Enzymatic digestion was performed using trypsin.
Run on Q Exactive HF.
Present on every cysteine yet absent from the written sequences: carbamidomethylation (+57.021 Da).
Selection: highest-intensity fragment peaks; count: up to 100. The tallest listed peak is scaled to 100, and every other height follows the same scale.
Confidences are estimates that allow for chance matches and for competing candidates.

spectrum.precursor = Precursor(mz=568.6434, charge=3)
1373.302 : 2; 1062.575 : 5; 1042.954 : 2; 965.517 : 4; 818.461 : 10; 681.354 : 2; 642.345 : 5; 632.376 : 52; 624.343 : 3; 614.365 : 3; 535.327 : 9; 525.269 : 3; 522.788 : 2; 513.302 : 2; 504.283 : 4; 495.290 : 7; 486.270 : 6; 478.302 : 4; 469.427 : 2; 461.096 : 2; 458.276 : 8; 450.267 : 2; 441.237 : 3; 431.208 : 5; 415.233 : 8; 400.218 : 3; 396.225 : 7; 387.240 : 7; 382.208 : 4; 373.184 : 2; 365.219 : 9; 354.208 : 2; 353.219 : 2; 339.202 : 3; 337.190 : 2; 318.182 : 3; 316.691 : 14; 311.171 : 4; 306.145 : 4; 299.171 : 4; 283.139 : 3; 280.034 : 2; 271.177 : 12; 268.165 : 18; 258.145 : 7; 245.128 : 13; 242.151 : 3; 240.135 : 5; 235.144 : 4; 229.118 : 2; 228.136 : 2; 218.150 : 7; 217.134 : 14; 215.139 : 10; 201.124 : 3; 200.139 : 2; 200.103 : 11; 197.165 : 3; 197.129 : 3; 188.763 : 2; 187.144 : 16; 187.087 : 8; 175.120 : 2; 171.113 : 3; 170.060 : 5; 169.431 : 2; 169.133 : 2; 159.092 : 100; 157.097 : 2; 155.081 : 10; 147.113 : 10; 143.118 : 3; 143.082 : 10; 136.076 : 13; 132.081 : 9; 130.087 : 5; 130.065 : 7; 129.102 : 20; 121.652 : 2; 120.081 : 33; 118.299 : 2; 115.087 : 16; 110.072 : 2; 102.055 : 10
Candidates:
#1 AAGVTIEPFWPGLFAK (0.99)
PTMs: none; Monoisotopic mass: 1702.9083 Da; Cleavages seen: 14 of 15; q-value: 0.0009
Peak labels:
102.055: immonium E
115.087: a_2
120.081: immonium F
129.102: y_1-H2O
130.087: y_1-NH3
143.082: b_2
143.118: int(GL-CO)
147.113: y_1
155.081: int(PG)
157.097: int(GV)
159.092: immonium W
171.113: int(GL)
187.144: int(TI-CO)
197.129: int(TI-H2O)
200.103: b_3
200.139: y_2-H2O
201.124: y_2-NH3
215.139: int(TI)
217.134: int(PF-CO)
218.150: y_2
228.136: int(AGV)
240.135: int(GVT-H2O)
245.128: int(PF)
258.145: int(GVT)
268.165: y_5²⁺
271.177: a_4
299.171: b_4
316.691: y_6²⁺
318.182: int(GLF)
365.219: y_3
382.208: b_5-H2O
400.218: b_5
415.233: int(PGLF)
431.208: int(PFW)
441.237: int(TIEP)
478.302: y_4
486.270: int(PGLFA)
495.290: b_6-H2O
513.302: b_6
535.327: y_5
632.376: y_6
642.345: b_7
818.461: y_7
965.517: y_8
1062.575: y_9